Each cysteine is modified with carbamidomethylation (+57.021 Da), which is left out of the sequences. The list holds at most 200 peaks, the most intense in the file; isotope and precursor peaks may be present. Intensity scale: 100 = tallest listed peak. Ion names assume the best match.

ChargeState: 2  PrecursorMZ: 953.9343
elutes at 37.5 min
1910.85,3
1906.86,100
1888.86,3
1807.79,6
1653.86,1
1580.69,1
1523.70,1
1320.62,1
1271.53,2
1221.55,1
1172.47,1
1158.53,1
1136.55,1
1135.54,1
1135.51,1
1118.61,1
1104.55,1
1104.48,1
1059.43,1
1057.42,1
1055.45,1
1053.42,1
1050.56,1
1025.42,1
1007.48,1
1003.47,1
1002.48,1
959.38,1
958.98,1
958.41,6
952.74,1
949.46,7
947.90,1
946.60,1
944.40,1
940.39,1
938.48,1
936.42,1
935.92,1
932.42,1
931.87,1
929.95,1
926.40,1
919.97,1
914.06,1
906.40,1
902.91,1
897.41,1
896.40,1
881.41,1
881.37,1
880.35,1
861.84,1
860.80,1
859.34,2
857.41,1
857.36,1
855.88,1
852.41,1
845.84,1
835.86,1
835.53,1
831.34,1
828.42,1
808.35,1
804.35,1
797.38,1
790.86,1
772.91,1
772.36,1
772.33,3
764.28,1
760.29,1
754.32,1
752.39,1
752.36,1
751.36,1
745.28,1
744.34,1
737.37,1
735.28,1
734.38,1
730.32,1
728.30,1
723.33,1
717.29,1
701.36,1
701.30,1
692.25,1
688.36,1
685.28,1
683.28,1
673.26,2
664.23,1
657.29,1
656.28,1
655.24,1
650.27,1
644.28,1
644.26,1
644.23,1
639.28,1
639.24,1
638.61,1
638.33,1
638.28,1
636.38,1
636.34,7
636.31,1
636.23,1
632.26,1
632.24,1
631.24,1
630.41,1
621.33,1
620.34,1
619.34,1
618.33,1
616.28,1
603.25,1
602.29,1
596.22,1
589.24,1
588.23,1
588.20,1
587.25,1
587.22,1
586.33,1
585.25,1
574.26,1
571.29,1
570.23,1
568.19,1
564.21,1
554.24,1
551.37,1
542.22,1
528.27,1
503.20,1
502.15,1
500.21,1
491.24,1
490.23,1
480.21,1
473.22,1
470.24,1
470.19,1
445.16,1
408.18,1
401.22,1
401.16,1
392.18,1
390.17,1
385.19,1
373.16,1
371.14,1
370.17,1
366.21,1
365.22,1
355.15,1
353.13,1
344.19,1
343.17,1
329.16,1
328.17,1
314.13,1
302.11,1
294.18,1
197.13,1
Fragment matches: y_2 = 294.18, y_3 = 365.22, y_6 = 636.34, y_7 = 751.36, y_8 = 852.41, y_9 = 949.46, y_10 = 1135.54, y_13 = 1320.62, y_17++ = 855.88, y_18 = 1807.79, b_2 = 197.13, b_3 = 328.17, b_4 = 385.19, b_6 = 587.25, b_8 = 701.30, b_9 = 772.33, b_10 = 958.41, b_13 = 1271.53, y_6-H2O = 618.33, b_8-H2O = 683.28, b_9-H2O = 754.32, b_10-H2O = 940.39, prec = 1906.86, int(PTD) = 314.13, int(PMGS) = 373.16, int(PSSAF) = 490.23, int(PTDPSS) = 585.25, y_10 13C = 1136.55
Candidates, best first:
  VPMGSDGGAWPTDPSSAFK (confidence 90%)
Mods: none
Calculated mass: 1905.8567 Da
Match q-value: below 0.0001
Stretches of unproven order: S5-D6, P14-S16, F18-K19

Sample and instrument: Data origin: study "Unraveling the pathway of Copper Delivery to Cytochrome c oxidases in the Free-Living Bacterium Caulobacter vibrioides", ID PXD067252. Source species: Caulobacter vibrioides NA1000. Conditions of this sample: strain: NA1000; material: whole cells. Peptides were produced with trypsin as the protease. Spectra were acquired on timsTOF Pro.